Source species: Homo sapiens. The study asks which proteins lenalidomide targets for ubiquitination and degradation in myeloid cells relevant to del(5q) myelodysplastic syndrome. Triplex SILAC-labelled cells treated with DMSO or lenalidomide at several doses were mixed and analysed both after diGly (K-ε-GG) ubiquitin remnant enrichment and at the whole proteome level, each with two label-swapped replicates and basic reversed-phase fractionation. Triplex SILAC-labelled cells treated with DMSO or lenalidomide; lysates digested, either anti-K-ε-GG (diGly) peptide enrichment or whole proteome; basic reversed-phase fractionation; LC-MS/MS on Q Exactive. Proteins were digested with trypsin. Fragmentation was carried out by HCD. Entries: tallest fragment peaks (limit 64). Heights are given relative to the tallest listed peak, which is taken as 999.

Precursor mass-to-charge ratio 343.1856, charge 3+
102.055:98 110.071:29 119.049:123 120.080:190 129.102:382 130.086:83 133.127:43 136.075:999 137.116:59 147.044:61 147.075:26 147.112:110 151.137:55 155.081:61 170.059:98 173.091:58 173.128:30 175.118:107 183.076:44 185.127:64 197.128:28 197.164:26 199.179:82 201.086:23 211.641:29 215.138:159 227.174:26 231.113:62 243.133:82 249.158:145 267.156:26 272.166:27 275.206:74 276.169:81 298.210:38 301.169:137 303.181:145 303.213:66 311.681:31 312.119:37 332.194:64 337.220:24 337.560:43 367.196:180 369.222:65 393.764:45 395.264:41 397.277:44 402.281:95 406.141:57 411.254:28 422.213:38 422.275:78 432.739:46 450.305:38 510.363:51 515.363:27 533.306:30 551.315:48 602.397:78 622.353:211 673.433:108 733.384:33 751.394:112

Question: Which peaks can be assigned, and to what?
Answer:
102.055: Imm-E
120.080: Imm-F
129.102: y1-H2O
130.086: y1-NH3
136.075: Imm-Y
147.112: y1
173.091: int. EA-CO
183.076: int. EA-H2O
201.086: int. EA
211.641: y3++
215.138: int. LE-CO
243.133: int. LE
249.158: a2
267.156: y4-H2O++
275.206: y2
276.169: int. FK
311.681: y5++
367.196: y6-H2O++
422.275: y3
432.739: y7++
533.306: y4-H2O
551.315: y4
622.353: y5
733.384: y6-H2O
751.394: y6

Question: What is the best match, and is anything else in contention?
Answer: YLEAEFKK
Match confidence: 99%

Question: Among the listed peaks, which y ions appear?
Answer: y1, y2, y3, y4, y5, y6 and y7.

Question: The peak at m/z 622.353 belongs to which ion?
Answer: m/z 622.353 is assigned as y5, that is, the last 5 residues (AEFKK), charge 1+.